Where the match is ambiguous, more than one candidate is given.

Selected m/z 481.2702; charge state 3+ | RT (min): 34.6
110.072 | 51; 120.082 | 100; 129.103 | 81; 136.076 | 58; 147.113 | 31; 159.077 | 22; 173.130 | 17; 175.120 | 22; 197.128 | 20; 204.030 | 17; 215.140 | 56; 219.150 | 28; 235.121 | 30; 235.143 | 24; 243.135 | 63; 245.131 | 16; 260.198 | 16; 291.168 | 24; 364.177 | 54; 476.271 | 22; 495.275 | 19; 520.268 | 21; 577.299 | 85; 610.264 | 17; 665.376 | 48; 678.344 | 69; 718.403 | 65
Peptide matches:
1. HPFIIGVTGGTASGK - 99%
PTMs: none; Molecular formula: C65H104N18O19; Monoisotopic mass: 1440.7725 Da; Precursor mass error: +11.3 ppm; Share of listed intensity explained: 61%; Backbone bonds with an ion: 8 of 14; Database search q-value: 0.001; Organism: Dictyostelium discoideum; Order not fixed by the main ion series: H1-P2, F3-I4, I5-G6, G10-A12, S13-G14
Peak assignments:
y1 +K	147.113
y3 +SG	291.168
y6 +GTA	520.268
y7 +G	577.299
y8 +T	678.344
b2 +HP	235.121
b4 +FI	495.275
b6 +IG	665.376
y1-H2O	129.103
b3-H2O	364.177
int. TG	159.077
int. PF	245.131
immonium H	110.072
immonium F	120.082

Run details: Derived from Dictyostelium discoideum. Proteins were proteolysed with trypsin. Fragmentation was carried out by HCD, with Q Exactive as the instrument.